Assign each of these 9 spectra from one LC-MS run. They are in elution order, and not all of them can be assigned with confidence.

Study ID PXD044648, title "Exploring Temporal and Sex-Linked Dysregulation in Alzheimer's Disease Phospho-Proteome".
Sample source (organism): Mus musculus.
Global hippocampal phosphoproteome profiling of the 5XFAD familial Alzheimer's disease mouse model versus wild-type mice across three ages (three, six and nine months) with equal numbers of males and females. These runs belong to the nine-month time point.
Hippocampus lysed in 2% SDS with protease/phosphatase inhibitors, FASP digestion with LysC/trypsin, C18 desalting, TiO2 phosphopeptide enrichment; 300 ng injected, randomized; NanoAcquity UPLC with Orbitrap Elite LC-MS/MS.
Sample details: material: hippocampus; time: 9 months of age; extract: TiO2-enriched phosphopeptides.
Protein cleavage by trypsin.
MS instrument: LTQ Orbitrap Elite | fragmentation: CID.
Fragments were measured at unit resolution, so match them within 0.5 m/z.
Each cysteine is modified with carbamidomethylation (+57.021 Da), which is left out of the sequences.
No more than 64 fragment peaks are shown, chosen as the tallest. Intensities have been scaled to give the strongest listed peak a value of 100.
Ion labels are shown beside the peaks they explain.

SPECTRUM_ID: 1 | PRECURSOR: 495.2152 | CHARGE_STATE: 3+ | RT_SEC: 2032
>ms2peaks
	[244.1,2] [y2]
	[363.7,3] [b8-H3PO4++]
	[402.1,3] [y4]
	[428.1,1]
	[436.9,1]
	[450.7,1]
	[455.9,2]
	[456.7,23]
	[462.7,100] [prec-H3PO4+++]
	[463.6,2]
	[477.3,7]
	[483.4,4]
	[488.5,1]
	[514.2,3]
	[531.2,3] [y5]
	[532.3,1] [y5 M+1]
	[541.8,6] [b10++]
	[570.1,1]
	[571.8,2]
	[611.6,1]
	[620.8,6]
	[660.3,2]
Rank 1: KAEGAGT[+79.9663]EEEGTPK, 90%
Elemental formula: C57H95N16O28P
Backbone bonds with an ion: 3 of 13
Measured neutral mass: 1482.624 Da

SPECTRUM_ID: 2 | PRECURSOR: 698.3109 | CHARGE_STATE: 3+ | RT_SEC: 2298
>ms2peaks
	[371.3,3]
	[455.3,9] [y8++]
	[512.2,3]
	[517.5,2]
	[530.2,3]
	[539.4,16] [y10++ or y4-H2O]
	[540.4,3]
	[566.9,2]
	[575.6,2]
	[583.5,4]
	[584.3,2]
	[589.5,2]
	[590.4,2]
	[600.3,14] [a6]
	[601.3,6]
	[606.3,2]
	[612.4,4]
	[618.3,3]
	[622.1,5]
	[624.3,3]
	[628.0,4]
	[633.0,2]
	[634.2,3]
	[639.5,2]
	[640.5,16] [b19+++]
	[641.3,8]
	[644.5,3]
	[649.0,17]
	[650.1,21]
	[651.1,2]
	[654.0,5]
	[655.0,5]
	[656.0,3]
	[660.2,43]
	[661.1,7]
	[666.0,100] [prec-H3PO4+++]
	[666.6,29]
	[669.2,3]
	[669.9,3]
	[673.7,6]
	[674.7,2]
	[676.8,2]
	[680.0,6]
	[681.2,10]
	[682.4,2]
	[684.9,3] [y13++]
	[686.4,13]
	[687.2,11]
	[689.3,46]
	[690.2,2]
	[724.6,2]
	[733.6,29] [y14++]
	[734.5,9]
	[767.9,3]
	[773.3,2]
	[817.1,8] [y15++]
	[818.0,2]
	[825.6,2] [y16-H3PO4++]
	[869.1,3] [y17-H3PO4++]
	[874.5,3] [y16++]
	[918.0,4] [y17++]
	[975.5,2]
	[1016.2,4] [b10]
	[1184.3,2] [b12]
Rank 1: GSNSDS[+79.9663]PPGHPAPAPSPERR, 99%
Elemental formula: C83H130N29O33P
Backbone bonds with an ion: 8 of 19
Measured neutral mass: 2091.911 Da

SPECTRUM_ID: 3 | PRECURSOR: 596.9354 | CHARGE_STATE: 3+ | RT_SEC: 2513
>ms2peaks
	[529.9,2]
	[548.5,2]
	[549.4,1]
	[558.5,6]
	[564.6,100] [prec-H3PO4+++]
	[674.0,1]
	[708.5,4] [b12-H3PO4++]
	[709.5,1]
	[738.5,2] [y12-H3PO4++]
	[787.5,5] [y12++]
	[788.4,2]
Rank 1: SKEEQELHDIHS[+79.9663]TR, 65%; else SKEEQELHDIHST[+79.9663]R, 20%
Measured neutral mass: 1787.784 Da

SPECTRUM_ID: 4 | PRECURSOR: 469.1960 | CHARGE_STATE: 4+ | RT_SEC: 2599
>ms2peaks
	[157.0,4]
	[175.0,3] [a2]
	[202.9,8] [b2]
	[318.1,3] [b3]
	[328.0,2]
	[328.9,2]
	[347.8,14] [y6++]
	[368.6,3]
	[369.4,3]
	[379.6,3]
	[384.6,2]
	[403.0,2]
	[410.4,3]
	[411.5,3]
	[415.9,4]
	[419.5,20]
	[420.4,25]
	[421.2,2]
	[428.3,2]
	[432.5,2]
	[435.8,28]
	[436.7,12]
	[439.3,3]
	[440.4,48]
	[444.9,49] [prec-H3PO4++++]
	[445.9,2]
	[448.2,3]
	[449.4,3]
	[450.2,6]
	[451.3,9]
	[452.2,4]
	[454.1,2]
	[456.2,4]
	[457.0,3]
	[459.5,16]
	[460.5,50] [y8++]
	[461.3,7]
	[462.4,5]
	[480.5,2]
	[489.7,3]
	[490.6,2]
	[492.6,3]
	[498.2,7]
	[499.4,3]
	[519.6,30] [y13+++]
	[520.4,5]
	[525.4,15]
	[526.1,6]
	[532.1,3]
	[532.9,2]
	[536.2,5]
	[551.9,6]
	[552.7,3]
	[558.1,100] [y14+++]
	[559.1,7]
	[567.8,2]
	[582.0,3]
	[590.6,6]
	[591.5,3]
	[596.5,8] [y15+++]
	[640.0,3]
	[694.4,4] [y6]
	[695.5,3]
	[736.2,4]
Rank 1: SDDS[+79.9663]KSSS[+79.9663]PEPVTHLK, 35%; else SDDSKS[+79.9663]SS[+79.9663]PEPVTHLK, 20%; else SDDSKSS[+79.9663]S[+79.9663]PEPVTHLK, 10%; else SDDS[+79.9663]KS[+79.9663]SSPEPVTHLK, 10%; else anything else, 25%
Measured neutral mass: 1872.755 Da

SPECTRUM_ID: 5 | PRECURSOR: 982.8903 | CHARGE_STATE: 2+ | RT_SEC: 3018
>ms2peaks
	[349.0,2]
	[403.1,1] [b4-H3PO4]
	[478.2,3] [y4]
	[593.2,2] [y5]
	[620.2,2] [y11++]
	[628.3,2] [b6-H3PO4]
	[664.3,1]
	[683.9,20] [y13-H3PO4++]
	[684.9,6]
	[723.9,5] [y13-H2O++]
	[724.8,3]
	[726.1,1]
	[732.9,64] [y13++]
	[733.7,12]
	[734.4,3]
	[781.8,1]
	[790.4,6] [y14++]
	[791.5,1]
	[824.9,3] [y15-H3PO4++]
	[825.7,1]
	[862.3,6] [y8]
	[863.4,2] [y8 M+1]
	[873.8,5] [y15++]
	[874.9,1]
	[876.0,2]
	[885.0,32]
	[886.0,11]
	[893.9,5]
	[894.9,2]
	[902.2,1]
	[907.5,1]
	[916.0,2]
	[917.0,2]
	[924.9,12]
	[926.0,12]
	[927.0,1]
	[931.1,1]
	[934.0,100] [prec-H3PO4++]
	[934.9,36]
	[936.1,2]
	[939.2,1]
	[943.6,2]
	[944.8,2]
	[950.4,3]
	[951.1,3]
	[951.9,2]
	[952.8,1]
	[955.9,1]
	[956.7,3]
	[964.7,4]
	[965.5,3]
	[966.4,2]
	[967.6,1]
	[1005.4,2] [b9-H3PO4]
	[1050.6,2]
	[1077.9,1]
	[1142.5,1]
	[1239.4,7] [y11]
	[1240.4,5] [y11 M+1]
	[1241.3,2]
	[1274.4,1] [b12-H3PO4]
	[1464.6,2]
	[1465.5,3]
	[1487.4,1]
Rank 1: SMS[+79.9663]DPKPLS[+79.9663]PTADESSR, 95%
Elemental formula: C73H123N21O36P2S
Backbone bonds with an ion: 7 of 16
Measured neutral mass: 1963.766 Da

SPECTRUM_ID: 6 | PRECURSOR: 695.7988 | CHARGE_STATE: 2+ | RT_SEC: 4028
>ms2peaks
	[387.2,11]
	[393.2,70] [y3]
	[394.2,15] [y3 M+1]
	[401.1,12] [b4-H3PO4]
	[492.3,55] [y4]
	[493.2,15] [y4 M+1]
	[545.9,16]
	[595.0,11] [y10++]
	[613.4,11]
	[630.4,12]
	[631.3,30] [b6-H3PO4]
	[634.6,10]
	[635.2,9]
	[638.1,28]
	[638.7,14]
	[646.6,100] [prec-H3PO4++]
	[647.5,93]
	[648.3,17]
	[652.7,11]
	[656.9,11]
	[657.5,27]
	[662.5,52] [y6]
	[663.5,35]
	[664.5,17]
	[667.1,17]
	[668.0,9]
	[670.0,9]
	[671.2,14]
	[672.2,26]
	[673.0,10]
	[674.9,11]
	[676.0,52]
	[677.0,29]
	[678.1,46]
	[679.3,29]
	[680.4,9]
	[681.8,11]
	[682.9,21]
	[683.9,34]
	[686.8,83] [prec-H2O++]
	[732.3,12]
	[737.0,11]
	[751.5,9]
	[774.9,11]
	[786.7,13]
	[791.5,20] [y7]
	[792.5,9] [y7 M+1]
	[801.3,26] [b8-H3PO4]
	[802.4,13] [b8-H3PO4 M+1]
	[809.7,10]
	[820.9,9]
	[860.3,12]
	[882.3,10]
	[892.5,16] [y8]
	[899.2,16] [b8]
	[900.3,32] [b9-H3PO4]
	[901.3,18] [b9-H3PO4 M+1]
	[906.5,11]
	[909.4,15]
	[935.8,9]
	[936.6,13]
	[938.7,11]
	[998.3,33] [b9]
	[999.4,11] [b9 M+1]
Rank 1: SDS[+79.9663]ETEGLVFAR, 80%; else S[+79.9663]DSETEGLVFAR, 15%
Measured neutral mass: 1389.583 Da

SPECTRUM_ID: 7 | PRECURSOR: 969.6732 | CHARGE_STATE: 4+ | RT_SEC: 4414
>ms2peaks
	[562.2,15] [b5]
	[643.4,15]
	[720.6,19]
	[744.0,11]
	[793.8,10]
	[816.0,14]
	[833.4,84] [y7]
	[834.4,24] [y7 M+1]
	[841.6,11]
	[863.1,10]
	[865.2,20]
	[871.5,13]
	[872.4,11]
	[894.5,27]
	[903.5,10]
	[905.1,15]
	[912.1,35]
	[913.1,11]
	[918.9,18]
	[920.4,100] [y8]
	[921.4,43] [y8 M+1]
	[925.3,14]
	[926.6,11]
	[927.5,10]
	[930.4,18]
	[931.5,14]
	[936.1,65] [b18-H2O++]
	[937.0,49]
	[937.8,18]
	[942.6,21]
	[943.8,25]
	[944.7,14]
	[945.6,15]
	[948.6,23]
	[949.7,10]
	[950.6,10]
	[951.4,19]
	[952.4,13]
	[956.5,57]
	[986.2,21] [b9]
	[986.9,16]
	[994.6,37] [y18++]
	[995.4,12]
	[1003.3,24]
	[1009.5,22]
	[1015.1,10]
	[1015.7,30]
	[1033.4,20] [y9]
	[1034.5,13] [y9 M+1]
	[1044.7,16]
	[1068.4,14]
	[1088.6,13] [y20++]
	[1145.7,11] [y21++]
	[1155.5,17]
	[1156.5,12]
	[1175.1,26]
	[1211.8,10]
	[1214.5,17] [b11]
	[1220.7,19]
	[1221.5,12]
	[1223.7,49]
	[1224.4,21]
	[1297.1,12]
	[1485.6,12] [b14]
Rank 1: APS[+79.9663]PEPPTEEVAAETNSTPDDLEAQDALSPETTEEK, 85%; else anything else, 15%
Elemental formula: C158H248N39O72P
Backbone bonds with an ion: 10 of 35
Measured neutral mass: 3874.664 Da

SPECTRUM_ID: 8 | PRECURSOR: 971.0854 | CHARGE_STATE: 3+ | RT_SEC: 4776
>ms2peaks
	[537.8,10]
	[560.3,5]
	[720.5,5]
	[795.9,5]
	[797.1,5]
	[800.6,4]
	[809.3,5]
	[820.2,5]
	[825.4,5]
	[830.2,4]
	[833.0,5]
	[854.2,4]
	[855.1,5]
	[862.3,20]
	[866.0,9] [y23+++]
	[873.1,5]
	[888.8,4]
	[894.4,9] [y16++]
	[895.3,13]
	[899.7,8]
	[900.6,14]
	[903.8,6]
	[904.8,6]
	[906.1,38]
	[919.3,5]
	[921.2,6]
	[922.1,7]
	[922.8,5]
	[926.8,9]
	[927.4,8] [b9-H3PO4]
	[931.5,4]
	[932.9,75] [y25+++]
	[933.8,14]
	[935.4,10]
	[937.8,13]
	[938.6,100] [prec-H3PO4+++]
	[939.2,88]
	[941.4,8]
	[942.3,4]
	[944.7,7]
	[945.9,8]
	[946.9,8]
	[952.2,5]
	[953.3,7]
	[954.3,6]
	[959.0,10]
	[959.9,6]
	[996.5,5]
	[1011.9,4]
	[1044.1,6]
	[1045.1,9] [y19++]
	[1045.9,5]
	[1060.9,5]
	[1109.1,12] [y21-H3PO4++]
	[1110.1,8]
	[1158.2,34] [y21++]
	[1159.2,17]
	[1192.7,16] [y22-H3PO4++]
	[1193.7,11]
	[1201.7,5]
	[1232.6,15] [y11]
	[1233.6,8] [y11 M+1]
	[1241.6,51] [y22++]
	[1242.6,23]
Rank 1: DNSIS[+79.9663]PESDVDTAS[+79.9663]TISLVTGETERK, 30%; else DNSIS[+79.9663]PES[+79.9663]DVDTASTISLVTGETERK, 20%; else DNSIS[+79.9663]PESDVDTAST[+79.9663]ISLVTGETERK, 10%; else DNSIS[+79.9663]PESDVDT[+79.9663]ASTISLVTGETERK, 10%; else anything else, 30%
Measured neutral mass: 2910.234 Da

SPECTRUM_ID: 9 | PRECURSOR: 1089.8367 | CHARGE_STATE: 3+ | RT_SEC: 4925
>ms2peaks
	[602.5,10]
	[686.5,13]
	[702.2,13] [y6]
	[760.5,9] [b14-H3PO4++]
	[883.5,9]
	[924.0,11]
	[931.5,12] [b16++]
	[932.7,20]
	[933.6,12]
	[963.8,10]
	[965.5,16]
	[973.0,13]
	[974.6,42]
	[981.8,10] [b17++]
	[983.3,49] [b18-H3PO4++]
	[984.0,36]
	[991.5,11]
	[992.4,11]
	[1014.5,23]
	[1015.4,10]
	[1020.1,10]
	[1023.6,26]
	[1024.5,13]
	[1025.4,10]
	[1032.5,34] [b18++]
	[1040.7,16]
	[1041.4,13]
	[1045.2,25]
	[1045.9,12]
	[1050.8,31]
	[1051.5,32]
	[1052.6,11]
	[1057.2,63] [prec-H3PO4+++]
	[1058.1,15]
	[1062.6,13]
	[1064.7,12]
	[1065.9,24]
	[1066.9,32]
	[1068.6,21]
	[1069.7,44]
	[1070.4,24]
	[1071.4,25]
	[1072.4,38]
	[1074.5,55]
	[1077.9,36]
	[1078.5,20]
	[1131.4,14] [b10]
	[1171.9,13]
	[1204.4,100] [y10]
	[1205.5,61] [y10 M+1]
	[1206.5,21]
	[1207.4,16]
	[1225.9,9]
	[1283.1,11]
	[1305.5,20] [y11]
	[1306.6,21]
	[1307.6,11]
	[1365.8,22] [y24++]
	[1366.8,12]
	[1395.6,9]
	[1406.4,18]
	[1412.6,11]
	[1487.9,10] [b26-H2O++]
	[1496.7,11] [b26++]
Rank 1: KLES[+79.9663]PPPSTNPFLEDETTPEM[+15.9949]EELALEK, 70%; else KLESPPPS[+79.9663]TNPFLEDETTPEM[+15.9949]EELALEK, 15%; else anything else, 15%
Measured neutral mass: 3266.488 Da